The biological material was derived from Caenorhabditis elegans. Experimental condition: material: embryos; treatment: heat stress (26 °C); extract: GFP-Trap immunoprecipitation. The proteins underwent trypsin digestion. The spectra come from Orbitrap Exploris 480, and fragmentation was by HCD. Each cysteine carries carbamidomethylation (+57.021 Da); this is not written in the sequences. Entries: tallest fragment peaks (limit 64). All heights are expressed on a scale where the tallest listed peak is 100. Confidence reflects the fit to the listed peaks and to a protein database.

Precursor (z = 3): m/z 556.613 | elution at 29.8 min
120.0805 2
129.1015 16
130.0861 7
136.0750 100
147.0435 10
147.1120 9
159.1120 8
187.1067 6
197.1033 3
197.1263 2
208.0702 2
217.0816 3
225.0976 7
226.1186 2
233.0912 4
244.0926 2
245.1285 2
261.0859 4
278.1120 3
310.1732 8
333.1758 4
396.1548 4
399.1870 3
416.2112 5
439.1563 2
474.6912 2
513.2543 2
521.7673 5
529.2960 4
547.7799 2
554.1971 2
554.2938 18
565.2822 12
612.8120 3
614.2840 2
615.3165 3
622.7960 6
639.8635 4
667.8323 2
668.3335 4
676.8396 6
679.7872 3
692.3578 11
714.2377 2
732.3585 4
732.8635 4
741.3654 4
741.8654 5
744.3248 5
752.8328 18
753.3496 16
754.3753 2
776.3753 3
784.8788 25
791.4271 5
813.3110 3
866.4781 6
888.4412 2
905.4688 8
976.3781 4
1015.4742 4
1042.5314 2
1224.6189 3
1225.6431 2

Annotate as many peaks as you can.
imm F 120.08 | y1-H2O 129.10 | y1-NH3 130.09 | imm Y 136.08 | y1 147.11 | a2 159.11 | b2 187.11 | int SE 217.08 | int QP 226.12 | int QD 244.09 | int PF 245.13 | y2 310.17 | y4 554.29 | y10 2+ 612.81 | y11-H2O 2+ 667.83 | y11-NH3 2+ 668.33 | y11 2+ 676.84 | y12-H2O 2+ 732.36 | y12-H2O 2+ isotope 732.86 | y12 2+ 741.37 | y12 2+ isotope 741.87 | y13 2+ 784.88 | y7 866.48 | y10 1224.62

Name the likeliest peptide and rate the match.
VSEQDDKIAQPFYK
Match confidence: confident

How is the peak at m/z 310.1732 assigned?
Peak m/z 310.1732 -> y2: the last 2 residues (YK), charge 1+.

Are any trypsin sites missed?
1 left uncut: after K7.

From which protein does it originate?
Importin N-terminal domain-containing protein (xpo-1, Q23089), residues 914 to 927.

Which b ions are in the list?
b2.